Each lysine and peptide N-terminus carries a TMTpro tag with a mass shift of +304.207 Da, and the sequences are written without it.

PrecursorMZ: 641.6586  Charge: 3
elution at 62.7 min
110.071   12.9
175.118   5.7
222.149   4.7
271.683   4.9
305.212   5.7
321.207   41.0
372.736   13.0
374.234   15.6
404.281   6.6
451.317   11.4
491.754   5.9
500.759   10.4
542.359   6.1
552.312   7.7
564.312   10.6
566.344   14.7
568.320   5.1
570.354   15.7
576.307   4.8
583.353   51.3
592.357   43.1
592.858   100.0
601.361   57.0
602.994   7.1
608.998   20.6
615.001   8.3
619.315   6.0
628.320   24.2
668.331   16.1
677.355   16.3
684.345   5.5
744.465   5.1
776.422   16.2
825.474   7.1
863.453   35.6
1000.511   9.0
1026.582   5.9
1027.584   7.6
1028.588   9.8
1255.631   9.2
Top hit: S(ph)PVPSAHSVTSINSR (98%)
Modifications: phosphorylation on S1; Monoisotopic mass: 1921.9583 Da; Error: -2.3 ppm; Bond coverage: 7 of 14; Precursor neutral mass: 1921.954 Da; Stretches of unproven order: S1-V3, P4-A6, S11-S14
Marked peaks:
110.071   12.9 imm. H
175.118   5.7 y1
222.149   4.7 none
271.683   4.9 none
305.212   5.7 tag ion
321.207   41.0 none
372.736   13.0 none
374.234   15.6 none
404.281   6.6 none
451.317   11.4 none
491.754   5.9 y9-18^2
500.759   10.4 y9^2
542.359   6.1 none
552.312   7.7 none
564.312   10.6 none
566.344   14.7 none
568.320   5.1 none
570.354   15.7 b3-98
576.307   4.8 y5
583.353   51.3 none
592.357   43.1 none
592.858   100.0 none
601.361   57.0 none
602.994   7.1 none
608.998   20.6 parent-98^3
615.001   8.3 none
619.315   6.0 y12-18^2
628.320   24.2 y12^2
668.331   16.1 b3
677.355   16.3 y6
684.345   5.5 none
744.465   5.1 none
776.422   16.2 y7
825.474   7.1 b6-98
863.453   35.6 y8
1000.511   9.0 y9
1026.582   5.9 none
1027.584   7.6 none
1028.588   9.8 none
1255.631   9.2 y12

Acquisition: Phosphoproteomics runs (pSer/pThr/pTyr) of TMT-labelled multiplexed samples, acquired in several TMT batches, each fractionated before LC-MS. Sample conditions: fraction: 5. Digestion was done with trypsin. Fragmentation method: HCD.